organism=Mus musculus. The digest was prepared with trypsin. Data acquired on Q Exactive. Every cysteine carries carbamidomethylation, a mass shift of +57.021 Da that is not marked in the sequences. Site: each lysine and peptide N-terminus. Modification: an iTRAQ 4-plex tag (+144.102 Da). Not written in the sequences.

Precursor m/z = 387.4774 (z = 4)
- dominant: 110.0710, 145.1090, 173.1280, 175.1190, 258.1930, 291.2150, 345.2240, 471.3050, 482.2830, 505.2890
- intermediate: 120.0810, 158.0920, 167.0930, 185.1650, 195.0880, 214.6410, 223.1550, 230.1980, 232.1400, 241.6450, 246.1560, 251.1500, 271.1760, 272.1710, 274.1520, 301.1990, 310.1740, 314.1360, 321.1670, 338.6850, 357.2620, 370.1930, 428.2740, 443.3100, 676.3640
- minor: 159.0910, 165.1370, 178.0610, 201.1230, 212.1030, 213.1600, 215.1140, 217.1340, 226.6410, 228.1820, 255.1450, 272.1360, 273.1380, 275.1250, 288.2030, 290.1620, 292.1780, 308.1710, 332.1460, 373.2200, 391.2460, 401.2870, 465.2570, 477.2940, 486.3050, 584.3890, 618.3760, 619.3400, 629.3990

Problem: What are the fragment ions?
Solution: 175.1190 y_1, 232.1400 y_2, 345.2240 y_3, 482.2830 y_4, 241.6450 y_4^2+, 619.3400 y_5, 310.1740 y_5^2+, 676.3640 y_6, 338.6850 y_6^2+, 258.1930 b_1, 357.2620 b_2, 471.3050 b_3, 584.3890 b_4, 158.0920 y_1-17, 215.1140 y_2-17, 465.2570 y_4-17, 230.1980 a_1, 443.3100 a_3, 167.0930 internal GH-28, 173.1280 internal LS-28, 195.0880 internal GH, 201.1230 internal LS, 223.1550 internal HL-28, 251.1500 internal HL, 275.1250 internal HH, 308.1710 internal LGH, 332.1460 internal GHH, 110.0710 immonium H, 145.1090 intact tag

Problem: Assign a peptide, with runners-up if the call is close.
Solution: IVNLSSLGHHLGR
Match confidence: almost certain, 99%

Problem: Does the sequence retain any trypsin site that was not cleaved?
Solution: Zero missed sites.